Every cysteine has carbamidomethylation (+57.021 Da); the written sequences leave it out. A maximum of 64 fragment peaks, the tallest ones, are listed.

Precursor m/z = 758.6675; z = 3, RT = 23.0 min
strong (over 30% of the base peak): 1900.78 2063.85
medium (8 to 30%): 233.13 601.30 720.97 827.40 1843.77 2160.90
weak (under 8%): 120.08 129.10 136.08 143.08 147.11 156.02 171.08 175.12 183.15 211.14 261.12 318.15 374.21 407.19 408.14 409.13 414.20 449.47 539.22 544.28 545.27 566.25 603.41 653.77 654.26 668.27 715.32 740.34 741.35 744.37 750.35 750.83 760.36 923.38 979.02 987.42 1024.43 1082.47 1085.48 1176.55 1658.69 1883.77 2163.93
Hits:
#1 LPYGGQ[Deamidated]CRPCPCPEGPGSQR (prob. 75%)
#2 LPYGGQCR[Deamidated]PCPCPEGPGSQR (prob. 5%)
Localization is not certain.
Fragment matches for the leading candidate:
175.12	y1
544.28	y5
601.30	y6
827.40	y8
414.20	y8++
987.42	y9
1843.77	y16
1900.78	y17
2063.85	y18
2160.90	y19
720.97	y19+++
211.14	b2
374.21	b3
1883.77	y17-NH3
183.15	a2
233.13	PY-CO internal
261.12	PY internal
318.15	PYG internal
136.08	Imm-Y

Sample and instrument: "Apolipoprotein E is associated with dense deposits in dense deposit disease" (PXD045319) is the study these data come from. The sample material stems from Homo sapiens. Conditions of this sample: material: laser-microdissected glomeruli (FFPE kidney biopsy). Enzymatic digestion was performed using trypsin.